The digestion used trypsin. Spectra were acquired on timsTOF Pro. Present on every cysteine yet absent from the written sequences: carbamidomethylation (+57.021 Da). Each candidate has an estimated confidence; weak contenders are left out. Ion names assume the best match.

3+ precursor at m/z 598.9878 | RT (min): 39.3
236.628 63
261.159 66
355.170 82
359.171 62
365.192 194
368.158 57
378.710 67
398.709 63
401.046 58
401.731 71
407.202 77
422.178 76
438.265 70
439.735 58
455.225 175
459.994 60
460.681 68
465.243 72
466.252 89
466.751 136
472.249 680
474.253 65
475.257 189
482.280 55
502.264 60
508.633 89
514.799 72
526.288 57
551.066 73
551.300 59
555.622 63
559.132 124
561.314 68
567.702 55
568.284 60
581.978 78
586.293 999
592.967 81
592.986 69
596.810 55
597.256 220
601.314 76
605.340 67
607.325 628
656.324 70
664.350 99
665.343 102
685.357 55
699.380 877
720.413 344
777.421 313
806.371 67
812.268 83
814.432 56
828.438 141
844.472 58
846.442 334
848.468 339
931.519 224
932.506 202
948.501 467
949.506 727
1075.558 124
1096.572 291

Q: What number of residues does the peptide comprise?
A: Residues: 17.

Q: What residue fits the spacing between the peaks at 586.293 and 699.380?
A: The spacing comes out at 113.087. That corresponds to leucine or isoleucine (L/I), residue mass 113.084.

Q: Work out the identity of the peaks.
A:
- y4, 472.25
- y4^2+, 236.63
- y5, 586.29
- y6, 699.38
- y7, 846.44
- y8^2+, 474.25
- y10, 1075.56
- b4, 365.19
- b6, 607.33
- b7, 720.41
- b8, 777.42
- b9, 848.47
- b10, 949.51
- b10^2+, 475.26
- b11, 1096.57
- b12^2+, 605.34
- y4-17, 455.23
- y5-18, 568.28
- y7-18, 828.44
- y8-18^2+, 465.24
- b10-18^2+, 466.25
- prec-18^3+, 592.99
- internal FL, 261.16

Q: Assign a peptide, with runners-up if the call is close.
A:
* LHGGLEIGATFLNPEAR 0.99

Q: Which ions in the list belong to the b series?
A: b4, b6, b7, b8, b9, b10, b11 and b12.